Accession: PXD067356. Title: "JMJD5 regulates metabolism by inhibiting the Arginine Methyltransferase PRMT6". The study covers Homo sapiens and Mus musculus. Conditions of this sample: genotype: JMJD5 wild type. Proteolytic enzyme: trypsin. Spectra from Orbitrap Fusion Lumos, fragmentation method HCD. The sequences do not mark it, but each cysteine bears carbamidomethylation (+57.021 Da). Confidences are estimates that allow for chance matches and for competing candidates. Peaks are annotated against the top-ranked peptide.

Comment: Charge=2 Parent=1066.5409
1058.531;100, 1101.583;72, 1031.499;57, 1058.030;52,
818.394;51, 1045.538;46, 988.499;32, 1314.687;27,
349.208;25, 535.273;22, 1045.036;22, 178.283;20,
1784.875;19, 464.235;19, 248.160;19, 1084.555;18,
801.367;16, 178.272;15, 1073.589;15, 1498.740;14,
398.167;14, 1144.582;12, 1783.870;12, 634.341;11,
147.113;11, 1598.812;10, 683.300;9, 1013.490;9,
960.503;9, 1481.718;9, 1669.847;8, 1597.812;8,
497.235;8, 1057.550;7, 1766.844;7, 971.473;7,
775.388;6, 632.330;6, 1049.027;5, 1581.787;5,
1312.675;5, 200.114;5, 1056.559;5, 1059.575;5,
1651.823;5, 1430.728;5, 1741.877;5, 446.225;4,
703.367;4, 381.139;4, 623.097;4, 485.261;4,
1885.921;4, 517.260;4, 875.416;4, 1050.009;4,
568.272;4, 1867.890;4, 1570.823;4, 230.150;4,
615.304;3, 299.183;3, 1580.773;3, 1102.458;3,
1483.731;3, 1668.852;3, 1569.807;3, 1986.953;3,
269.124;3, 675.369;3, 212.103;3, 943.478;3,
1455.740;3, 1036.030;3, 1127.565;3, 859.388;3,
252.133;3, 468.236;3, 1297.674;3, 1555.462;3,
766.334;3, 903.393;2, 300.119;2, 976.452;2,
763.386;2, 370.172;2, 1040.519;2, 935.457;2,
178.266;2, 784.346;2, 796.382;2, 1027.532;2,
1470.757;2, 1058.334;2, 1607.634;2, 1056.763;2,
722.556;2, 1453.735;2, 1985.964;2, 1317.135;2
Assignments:
  147.113 y1 +K
  248.160 y2 +T
  349.208 y3 +T
  464.235 y4 +D
  535.273 y5 +A
  634.341 y6 +V
  763.386 y7 +E
  1031.499 y10 +PNG
  1144.582 y11 +L
  1314.687 y13 +GI
  200.114 b1 +(carb)-R
  299.183 b2 +V
  485.261 b3 +W
  632.330 b4 +F
  703.367 b5 +A
  818.394 b6 +D
  875.416 b7 +G
  988.499 b8 +I
  1101.583 b9 +L
  1312.675 b11 +PN
  1498.740 b13 +GE
  1597.812 b14 +V
  1668.852 b15 +A
  1783.870 b16 +D
  1985.964 b18 +TT
  230.150 y2-H2O
  446.225 y4-H2O
  517.260 y5-H2O
  1013.490 y10-H2O
  1127.565 y11-NH3
  1297.674 y13-NH3
  1483.731 y15-NH3
  468.236 b3-NH3
  615.304 b4-NH3
  801.367 b6-NH3
  971.473 b8-NH3
  1084.555 b9-NH3
  1481.718 b13-NH3
  1580.773 b14-NH3
  1651.823 b15-NH3
  1766.844 b16-NH3
  1867.890 b17-NH3
  675.369 a5
  960.503 a8
  1073.589 a9
  1470.757 a13
  1569.807 a14
  1058.030 parent-NH3++
  212.103 PN internal
  269.124 PNG internal
  398.167 PNGE internal
  497.235 PNGEV internal
  568.272 PNGEVA internal
  1058.531 parent-NH3++ M+1
  1570.823 a14 M+1
  1581.787 b14-NH3 M+1
  1598.812 b14 M+1
  1784.875 b16 M+1
  1986.953 b18 M+1
Candidates, best first:
1. (carb)-RVWFADGILPNGEVADTTK [0.75]